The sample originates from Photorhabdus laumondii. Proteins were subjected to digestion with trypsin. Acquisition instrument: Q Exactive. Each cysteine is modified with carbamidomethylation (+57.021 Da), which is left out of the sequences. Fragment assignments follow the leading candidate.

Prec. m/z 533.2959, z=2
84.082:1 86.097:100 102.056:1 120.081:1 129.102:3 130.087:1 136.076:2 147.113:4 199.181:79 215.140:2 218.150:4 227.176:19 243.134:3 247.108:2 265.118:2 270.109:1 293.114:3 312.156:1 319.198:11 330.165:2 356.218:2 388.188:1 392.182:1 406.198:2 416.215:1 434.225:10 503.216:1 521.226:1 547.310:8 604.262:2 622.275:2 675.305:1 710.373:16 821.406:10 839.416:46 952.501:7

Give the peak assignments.
86.097 [Imm-L/I], 199.181 [a2], 839.416 [y7], 227.176 [b2], 710.373 [y6], 319.198 [y3], 821.406 [y7-H2O], 434.225 [y4], 547.310 [y5], 952.501 [y8], 218.150 [y2], 147.113 [y1], 243.134 [internal IE], 129.102 [y1-H2O], 293.114 [internal EY], 356.218 [b3], 215.140 [internal IE-CO], 265.118 [internal EY-CO], 136.076 [Imm-Y], 406.198 [internal IEY], 330.165 [internal LDT], 130.087 [y1-NH3], 312.156 [internal LDT-H2O], 416.215 [y4-H2O], 392.182 [internal YLD], 388.188 [internal IEY-H2O], 84.082 [Imm-K-NH3], 521.226 [internal EYLD], 102.056 [Imm-E]

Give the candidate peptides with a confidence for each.
1) LIEYLDTAK: 99%

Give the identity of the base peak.
m/z 86.097 is identified as Imm-L/I, representing the immonium ion of leucine or isoleucine.